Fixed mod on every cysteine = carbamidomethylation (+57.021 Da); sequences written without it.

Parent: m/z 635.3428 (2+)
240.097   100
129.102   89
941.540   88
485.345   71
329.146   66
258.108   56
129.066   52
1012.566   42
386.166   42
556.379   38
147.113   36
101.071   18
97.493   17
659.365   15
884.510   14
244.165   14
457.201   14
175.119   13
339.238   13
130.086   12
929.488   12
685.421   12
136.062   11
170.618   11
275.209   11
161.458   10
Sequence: [+42.0106]-SQAGAQEAPIKK - very strong, 99%
Calculated monoisotopic mass: 1268.6725 Da
Error: -1.1 ppm
Bond coverage: 9 of 11
Protein match: Musculoskeletal embryonic nuclear protein 1 (MUSTN1, F7GAF0)
Marked peaks:
| m/z | ion |
|---|---|
| 147.11 | y1 |
| 275.21 | y2 |
| 485.35 | y4 |
| 556.38 | y5 |
| 685.42 | y6 |
| 884.51 | y8 |
| 941.54 | y9 |
| 1012.57 | y10 |
| 258.11 | b2 |
| 329.15 | b3 |
| 386.17 | b4 |
| 457.20 | b5 |
| 129.10 | y1-H2O |
| 130.09 | y1-NH3 |
| 240.10 | b2-H2O |
| 129.07 | internal-AG |
| 339.24 | internal-PIK |
| 101.07 | imm. Q |

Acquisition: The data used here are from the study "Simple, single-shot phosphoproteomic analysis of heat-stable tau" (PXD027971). The study's record names Macaca mulatta and Rattus norvegicus. The study develops an antibody-free, single-shot LC-MS/MS method to profile phosphorylation across the whole heat-stable tau protein, first in young versus aged rat frontal cortex and then in rhesus macaque prefrontal cortex. Macaques of different ages, young (<18 years) and aged (>18 years), including an aged animal with known low tau phosphorylation, were analysed. Each sample was run as total lysate and after TiO2 phosphopeptide enrichment, using either DTT or TCEP reduction. The sample: material: dorsolateral prefrontal cortex; time: 28.6 years of age; age group: aged; extract: heat-stable fraction, total lysate (unenriched). The digesting enzyme was trypsin. Data acquired on Q Exactive.